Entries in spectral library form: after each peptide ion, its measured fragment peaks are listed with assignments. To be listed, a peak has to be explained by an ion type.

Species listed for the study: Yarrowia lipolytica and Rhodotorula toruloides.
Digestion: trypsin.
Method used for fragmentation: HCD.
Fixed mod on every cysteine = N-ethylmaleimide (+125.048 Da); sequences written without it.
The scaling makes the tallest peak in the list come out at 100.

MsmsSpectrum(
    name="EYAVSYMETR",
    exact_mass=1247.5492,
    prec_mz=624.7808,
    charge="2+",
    productMz=np.array([136.075, 143.117, 171.112, 175.119, 187.107, 207.113, 235.107, 258.144, 265.118, 275.103, 276.167, 293.113, 346.140, 364.150, 405.209, 435.222, 445.208, 463.219, 469.728, 532.242, 536.250, 699.314, 768.334, 786.345, 867.409, 885.414, 956.450]),
    RelativeIntensity=np.array([4, 4, 1, 3, 1, 1, 2, 1, 26, 7, 7, 13, 16, 13, 5, 1, 4, 1, 1, 3, 12, 22, 2, 100, 1, 31, 40]),
    ann=["Imm-Y", "internal AV-CO", "internal AV", "y1", "internal VS", "internal YA-CO", "internal YA", "internal AVS", "a2", "b2-H2O", "y2", "b2", "b3-H2O", "b3", "y3", "a4", "b4-H2O", "b4", "y8-H2O^2+", "b5-H2O", "y4", "y5", "y6-H2O", "y6", "y7-H2O", "y7", "y8"]
)
Assignment confidence: 0.99

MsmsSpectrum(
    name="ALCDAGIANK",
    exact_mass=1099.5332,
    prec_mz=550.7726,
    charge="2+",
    productMz=np.array([129.102, 130.086, 147.113, 157.133, 185.129, 261.156, 315.167, 332.195, 344.093, 413.185, 415.131, 458.716, 472.153, 502.302, 515.259, 541.770, 573.339, 656.275, 688.367, 899.406, 916.426]),
    RelativeIntensity=np.array([8, 2, 6, 82, 25, 11, 2, 19, 12, 3, 4, 20, 5, 17, 8, 3, 23, 4, 28, 2, 100]),
    ann=["y1-H2O", "y1-NH3", "y1", "a2", "b2", "y2", "y3-NH3", "y3", "internal CD", "b3", "internal CDA", "y8^2+", "internal CDAG", "y5", "y9^2+", "precursor-H2O^2+", "y6", "b6", "y7", "y8-NH3", "y8"]
)
Assignment confidence: 0.99

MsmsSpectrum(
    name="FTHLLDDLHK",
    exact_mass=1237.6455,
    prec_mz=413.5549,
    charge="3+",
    productMz=np.array([110.071, 120.080, 129.102, 130.086, 147.112, 199.131, 199.180, 211.118, 221.103, 221.128, 223.155, 227.175, 239.113, 249.124, 251.150, 256.645, 266.161, 284.171, 314.159, 330.850, 352.198, 364.533, 366.177, 368.171, 386.182, 397.255, 471.271, 479.261, 481.204, 486.766, 494.271, 495.772, 499.266, 512.283, 537.291, 546.295, 609.298, 627.309, 722.381, 727.378, 740.392, 835.463, 842.400, 853.475]),
    RelativeIntensity=np.array([46, 100, 7, 7, 10, 11, 5, 3, 3, 12, 9, 3, 30, 3, 22, 8, 14, 20, 3, 6, 15, 4, 5, 9, 27, 12, 6, 3, 5, 7, 3, 25, 11, 12, 8, 28, 6, 25, 5, 4, 22, 6, 6, 26]),
    ann=["Imm-H", "Imm-F", "y1-H2O", "y1-NH3", "y1", "y3^2+", "internal LL-CO", "internal TH-CO", "internal TH-H2O", "a2", "internal HL-CO", "internal LL", "internal TH", "b2", "internal HL", "y4^2+", "y2-H2O", "y2", "y5^2+", "y8^3+", "internal THL", "y9^3+", "internal DLH", "b3-H2O", "b3", "y3", "a4", "internal HLLD", "internal DDLH", "y8-H2O^2+", "y4-H2O", "y8^2+", "b4", "y4", "y9-H2O^2+", "y9^2+", "y5-H2O", "y5", "y6-H2O", "b6", "y6", "y7-H2O", "b7", "y7"]
)
Assignment confidence: 0.99